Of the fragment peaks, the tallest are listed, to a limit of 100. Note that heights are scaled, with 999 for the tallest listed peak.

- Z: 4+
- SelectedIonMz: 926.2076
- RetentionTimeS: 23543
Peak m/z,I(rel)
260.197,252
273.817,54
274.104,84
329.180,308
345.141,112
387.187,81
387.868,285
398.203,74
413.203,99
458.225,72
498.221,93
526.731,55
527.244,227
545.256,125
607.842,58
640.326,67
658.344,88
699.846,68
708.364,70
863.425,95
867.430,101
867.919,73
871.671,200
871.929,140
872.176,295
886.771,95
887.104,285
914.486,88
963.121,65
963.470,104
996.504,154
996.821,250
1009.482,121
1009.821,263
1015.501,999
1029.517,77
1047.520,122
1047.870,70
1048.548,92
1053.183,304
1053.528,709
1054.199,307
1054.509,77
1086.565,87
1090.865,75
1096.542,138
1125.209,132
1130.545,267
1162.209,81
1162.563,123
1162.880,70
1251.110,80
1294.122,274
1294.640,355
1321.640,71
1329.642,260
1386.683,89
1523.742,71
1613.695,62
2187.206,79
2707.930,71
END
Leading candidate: SLQSEIGTDLASQLSDNDRQEAEKLNNEVQELK (confidence 0.90)
Formula: C152H253N45O62
Calculated mass: 3700.8028 Da
Bonds covered: 10 of 32
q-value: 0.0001
Protein: Structural maintenance of chromosomes protein 3 (TRIADDRAFT_64300, B3S903)
Neutral mass: 3700.801 Da
Order not shown by the fragments: S1-Q3, S4-E5, T8-L10, S12-D18, R19-E23, L25-E31, L32-K33
Peak labels: 260.197 y2; 1086.565 y9; 607.842 y10 2+; 914.486 y15 2+; 1294.122 y22 2+; 1329.642 y23 2+; 886.771 y23 3+; 996.504 y26 3+; 1015.501 y27 3+; 1053.183 y28 3+; 1125.209 y30 3+; 329.180 b3; 545.256 b5; 658.344 b6; 963.470 y16-NH3 2+; 398.203 b4-H2O; 527.244 b5-H2O; 640.326 b6-H2O; 274.104 int(GTD); 345.141 int(QSE); 387.187 int(SEIG); 458.225 int(LQSE); 887.104 y23 3+ isotope

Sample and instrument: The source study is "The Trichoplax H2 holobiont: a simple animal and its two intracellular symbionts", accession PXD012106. Derived from Trichoplax sp. H2. The proteins had been digested by trypsin. Mass spectrometer Q Exactive, fragmentation HCD.